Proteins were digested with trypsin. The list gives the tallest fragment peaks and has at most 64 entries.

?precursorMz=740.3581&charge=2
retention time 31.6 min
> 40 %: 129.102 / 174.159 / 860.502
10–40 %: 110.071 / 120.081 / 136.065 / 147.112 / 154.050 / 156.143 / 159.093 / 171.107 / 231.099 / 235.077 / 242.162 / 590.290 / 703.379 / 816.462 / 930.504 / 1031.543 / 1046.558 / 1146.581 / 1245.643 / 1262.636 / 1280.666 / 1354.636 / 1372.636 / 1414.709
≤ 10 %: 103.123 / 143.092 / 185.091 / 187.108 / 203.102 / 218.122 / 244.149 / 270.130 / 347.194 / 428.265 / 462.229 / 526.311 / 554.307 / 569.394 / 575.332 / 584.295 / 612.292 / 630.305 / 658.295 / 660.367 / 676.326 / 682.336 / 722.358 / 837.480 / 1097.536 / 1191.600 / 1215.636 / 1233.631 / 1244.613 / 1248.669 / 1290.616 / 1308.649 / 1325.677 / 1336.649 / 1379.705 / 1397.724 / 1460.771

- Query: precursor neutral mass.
  1478.702 Da [(m/z − 1.00728) × 2].

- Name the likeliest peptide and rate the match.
  SM(ox)VDTNLLQDATR
Posterior probability: 99%

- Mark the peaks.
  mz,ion
1146.581,y10
1245.643,y11
235.077,b2
1031.543,y9
703.379,y6
930.504,y8
816.462,y7
590.290,y5
462.229,y4